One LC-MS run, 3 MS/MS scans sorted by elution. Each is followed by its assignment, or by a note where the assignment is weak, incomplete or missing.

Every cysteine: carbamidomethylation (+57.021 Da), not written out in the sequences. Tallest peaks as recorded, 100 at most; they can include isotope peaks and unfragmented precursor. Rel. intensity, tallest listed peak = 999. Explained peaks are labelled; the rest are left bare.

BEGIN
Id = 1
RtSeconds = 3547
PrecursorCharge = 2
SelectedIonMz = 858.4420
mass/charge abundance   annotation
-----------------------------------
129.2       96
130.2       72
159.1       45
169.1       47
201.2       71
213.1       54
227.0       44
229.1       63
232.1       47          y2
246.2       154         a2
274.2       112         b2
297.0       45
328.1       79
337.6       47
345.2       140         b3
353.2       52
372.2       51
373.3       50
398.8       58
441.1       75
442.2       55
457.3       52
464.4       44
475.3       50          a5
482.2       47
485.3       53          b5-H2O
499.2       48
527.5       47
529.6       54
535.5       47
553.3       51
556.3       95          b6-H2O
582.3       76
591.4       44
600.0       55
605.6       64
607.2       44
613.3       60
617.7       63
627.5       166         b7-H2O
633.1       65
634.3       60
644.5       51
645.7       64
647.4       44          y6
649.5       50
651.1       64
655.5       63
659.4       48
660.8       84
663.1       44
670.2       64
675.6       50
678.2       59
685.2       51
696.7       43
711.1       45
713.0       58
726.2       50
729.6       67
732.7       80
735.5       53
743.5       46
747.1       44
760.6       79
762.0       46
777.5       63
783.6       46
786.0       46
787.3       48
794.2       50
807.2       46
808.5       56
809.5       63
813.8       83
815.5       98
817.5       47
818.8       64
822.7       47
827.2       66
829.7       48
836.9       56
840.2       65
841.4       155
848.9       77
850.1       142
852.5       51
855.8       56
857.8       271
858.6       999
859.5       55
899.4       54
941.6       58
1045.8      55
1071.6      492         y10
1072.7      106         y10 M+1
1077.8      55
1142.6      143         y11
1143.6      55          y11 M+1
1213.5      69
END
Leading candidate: CLAGTAAPLTLTDAQGR
Posterior probability: 0.99
Lower-ranked matches: none in contention

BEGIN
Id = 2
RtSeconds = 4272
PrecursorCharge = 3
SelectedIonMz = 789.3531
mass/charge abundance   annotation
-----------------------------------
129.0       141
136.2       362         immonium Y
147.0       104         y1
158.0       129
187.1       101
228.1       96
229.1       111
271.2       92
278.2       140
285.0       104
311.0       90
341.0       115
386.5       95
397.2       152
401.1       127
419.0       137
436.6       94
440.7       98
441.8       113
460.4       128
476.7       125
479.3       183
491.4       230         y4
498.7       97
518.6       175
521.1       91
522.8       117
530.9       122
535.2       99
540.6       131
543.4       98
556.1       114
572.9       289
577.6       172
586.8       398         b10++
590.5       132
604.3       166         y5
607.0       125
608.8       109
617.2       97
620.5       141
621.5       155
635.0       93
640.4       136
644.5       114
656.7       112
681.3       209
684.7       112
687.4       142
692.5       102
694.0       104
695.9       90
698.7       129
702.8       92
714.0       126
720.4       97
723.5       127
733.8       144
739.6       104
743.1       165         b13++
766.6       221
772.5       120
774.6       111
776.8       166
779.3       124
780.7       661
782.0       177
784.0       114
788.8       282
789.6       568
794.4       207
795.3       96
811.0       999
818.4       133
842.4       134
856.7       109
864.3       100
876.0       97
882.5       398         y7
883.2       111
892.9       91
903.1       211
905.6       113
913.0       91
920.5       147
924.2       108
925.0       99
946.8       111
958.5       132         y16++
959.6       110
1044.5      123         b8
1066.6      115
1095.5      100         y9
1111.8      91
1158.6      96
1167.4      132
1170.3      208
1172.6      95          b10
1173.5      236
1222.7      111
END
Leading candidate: TPHDEWDYAGVNVMM(+15.99)LSEQK
Posterior probability: 0.60
Lower-ranked matches: TPHDEWDYAGVNVM(+15.99)MLSEQK (prob. 0.40)
Localization is not certain.

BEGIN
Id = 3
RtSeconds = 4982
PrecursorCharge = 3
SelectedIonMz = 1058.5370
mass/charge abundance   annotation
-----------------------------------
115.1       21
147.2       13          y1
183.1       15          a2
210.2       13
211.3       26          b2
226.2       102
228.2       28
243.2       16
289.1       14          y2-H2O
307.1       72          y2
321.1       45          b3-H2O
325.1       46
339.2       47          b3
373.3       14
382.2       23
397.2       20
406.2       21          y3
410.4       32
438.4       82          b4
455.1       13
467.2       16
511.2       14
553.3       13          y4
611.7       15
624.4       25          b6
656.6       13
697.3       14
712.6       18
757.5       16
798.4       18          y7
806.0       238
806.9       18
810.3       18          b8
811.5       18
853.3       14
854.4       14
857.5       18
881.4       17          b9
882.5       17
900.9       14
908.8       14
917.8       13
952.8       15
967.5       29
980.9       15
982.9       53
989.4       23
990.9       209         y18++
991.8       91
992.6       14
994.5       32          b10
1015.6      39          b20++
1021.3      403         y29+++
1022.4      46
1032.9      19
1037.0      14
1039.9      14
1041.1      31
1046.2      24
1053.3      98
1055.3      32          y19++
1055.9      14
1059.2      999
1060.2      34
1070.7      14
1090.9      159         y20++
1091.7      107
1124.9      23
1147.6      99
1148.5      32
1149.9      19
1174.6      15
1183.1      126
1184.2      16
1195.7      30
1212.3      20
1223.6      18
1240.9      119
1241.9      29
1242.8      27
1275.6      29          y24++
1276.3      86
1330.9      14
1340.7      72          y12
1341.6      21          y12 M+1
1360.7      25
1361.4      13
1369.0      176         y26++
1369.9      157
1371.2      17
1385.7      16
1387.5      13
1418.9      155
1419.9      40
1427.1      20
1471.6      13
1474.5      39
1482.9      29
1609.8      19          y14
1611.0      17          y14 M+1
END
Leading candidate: LPQVGEADAIAEPSADLRVPFAQSGTFVCK
Posterior probability: 0.99
Lower-ranked matches: none in contention

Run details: In terms of species, the sample is from Methylorubrum extorquens PA1. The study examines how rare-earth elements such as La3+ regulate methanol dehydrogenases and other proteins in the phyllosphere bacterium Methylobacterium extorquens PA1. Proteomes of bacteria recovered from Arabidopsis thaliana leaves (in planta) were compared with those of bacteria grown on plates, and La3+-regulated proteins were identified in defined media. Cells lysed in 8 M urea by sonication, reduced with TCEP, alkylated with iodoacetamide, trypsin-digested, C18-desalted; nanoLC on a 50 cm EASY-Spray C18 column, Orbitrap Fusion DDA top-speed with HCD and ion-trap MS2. The sample: strain: PA1; material: bacterial cells; setting: in planta (Arabidopsis thaliana phyllosphere). Digestion: trypsin. The instrument was Orbitrap Fusion, and the fragmentation method was HCD. Fragment masses are of low resolution, good to about 0.5 m/z.